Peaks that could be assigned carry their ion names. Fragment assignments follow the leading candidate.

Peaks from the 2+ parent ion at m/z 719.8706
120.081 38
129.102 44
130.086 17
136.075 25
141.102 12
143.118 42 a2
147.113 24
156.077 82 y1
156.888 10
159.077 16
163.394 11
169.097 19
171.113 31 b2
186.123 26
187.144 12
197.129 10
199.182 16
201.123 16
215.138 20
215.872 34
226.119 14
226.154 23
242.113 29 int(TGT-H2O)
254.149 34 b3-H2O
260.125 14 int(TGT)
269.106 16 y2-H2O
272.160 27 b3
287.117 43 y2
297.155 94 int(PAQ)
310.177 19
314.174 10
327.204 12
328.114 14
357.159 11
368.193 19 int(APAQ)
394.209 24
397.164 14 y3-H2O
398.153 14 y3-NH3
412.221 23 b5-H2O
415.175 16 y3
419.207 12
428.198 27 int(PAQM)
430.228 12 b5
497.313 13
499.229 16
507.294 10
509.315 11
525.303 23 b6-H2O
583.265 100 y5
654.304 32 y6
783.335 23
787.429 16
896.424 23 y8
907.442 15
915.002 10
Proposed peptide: GLTGTLIEAPAQMH
How sure: 0.95
Next best: none found
PTMs: none | Formula: C62H103N17O20S | Calculated monoisotopic mass: 1437.7286 Da | Mass error: -1.4 ppm | Bonds covered: 9 of 13 | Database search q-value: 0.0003 | Cleavage: one end was not made by the enzyme

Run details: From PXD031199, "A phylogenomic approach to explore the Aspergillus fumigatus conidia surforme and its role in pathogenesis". Proteins were proteolysed with trypsin. Instrument used: Q Exactive HF.